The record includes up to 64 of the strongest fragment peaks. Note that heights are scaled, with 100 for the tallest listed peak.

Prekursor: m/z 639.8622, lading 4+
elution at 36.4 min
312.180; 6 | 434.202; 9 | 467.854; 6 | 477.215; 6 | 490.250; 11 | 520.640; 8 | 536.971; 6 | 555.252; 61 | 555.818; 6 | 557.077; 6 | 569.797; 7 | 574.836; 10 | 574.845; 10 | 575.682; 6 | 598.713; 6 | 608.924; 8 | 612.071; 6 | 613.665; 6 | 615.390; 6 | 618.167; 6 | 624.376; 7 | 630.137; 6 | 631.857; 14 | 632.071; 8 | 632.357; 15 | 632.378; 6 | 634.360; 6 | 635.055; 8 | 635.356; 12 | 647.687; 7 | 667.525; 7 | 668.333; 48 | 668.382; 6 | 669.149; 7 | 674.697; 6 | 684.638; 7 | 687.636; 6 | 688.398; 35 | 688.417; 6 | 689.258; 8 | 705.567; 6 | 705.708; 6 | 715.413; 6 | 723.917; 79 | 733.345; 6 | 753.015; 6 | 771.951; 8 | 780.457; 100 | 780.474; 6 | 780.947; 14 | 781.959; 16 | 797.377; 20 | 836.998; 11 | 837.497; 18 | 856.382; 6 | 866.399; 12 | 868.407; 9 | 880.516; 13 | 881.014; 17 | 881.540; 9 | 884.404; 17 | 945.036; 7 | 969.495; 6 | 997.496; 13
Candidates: {"RDAPDIESILALNPRVQAHATLR": "probable, 90%"}
Error: +10.3 ppm
Explained intensity: 65%
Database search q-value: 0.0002
Species: Mus musculus
Stretches of unproven order: R1-D5, P14-Q17, A18-R23
What each peak is: 668.382 is y6, 574.836 is y10(2+), 631.857 is y11(2+), 688.398 is y12(2+), 723.917 is y13(2+), 780.457 is y14(2+), 520.640 is y14(3+), 836.998 is y15(2+), 880.516 is y16(2+), 945.036 is y17(2+), 555.252 is b5, 668.333 is b6, 797.377 is b7, 884.404 is b8, 997.496 is b9, 771.951 is y14-NH3(2+), 866.399 is b8-H2O, 490.250 is b9-H2O(2+), 969.495 is a9, 635.356 is precursor-H2O(4+), 632.357 is y11(2+) 13C, 837.497 is y15(2+) 13C, 881.014 is y16(2+) 13C

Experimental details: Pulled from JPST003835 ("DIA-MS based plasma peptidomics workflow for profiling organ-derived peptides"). organism=Mus musculus. Sample conditions: material: liver; extract: endogenous peptide extract. These are peptides measured without any protease digest. Mass spectrometer used: timsTOF HT.